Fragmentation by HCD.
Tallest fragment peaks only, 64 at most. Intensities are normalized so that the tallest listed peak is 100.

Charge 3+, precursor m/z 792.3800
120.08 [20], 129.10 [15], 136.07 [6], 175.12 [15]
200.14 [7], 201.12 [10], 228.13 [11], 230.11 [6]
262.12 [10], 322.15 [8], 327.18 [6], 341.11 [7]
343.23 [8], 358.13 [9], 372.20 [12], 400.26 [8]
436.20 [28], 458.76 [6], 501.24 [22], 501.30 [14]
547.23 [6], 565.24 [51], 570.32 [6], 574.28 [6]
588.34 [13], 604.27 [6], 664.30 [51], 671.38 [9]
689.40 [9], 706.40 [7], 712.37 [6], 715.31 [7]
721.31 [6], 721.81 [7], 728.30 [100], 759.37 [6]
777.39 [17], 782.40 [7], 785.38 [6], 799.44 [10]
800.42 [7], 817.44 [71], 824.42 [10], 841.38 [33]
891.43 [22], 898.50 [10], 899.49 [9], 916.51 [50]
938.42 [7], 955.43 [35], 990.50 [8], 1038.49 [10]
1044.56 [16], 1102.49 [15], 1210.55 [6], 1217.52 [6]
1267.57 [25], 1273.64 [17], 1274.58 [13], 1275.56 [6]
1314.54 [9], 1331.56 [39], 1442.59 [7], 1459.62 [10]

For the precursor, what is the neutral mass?
2374.118 Da. Working: subtract the proton mass 1.00728 from the m/z, then multiply by 3.

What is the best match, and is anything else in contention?
KTISASTQVQGGDFNLYENM(+15.99)R
Posterior probability: 99%

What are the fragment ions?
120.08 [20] [imm F], 129.10 [15] [unassigned], 136.07 [6] [imm Y], 175.12 [15] [y1]
200.14 [7] [int QV-28], 201.12 [10] [int IS], 228.13 [11] [int QV], 230.11 [6] [int TQ]
262.12 [10] [int FN], 322.15 [8] [y2], 327.18 [6] [unassigned], 341.11 [7] [unassigned]
343.23 [8] [b3], 358.13 [9] [int QGGD], 372.20 [12] [y3-64], 400.26 [8] [unassigned]
436.20 [28] [y3], 458.76 [6] [b9(2+)], 501.24 [22] [y4-64], 501.30 [14] [b5]
547.23 [6] [y4-18], 565.24 [51] [y4], 570.32 [6] [b6-18], 574.28 [6] [unassigned]
588.34 [13] [b6], 604.27 [6] [unassigned], 664.30 [51] [y5-64], 671.38 [9] [unassigned]
689.40 [9] [unassigned], 706.40 [7] [unassigned], 712.37 [6] [unassigned], 715.31 [7] [unassigned]
721.31 [6] [y12-18(2+)], 721.81 [7] [y12-18(2+) iso1], 728.30 [100] [y5], 759.37 [6] [b15-17(2+)]
777.39 [17] [y6-64], 782.40 [7] [unassigned], 785.38 [6] [unassigned], 799.44 [10] [unassigned]
800.42 [7] [unassigned], 817.44 [71] [b8], 824.42 [10] [b16(2+)], 841.38 [33] [y6]
891.43 [22] [y7-64], 898.50 [10] [b9-18], 899.49 [9] [b9-17], 916.51 [50] [b9]
938.42 [7] [unassigned], 955.43 [35] [y7], 990.50 [8] [unassigned], 1038.49 [10] [y8-64]
1044.56 [16] [b10], 1102.49 [15] [y8], 1210.55 [6] [y10-64], 1217.52 [6] [y9]
1267.57 [25] [y11-64], 1273.64 [17] [b13], 1274.58 [13] [unassigned], 1275.56 [6] [unassigned]
1314.54 [9] [y11-17], 1331.56 [39] [y11], 1442.59 [7] [y12-17], 1459.62 [10] [y12]

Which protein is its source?
Dihydropyrimidinase-related protein 5 (DPYSL5, Q9BPU6), residues 411 to 431.

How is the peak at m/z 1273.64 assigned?
m/z 1273.64 = b13; the first 13 residues (KTISASTQVQGGD), charge 1+.

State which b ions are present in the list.
b3, b5, b6, b8, b9, b10, b13 and b16.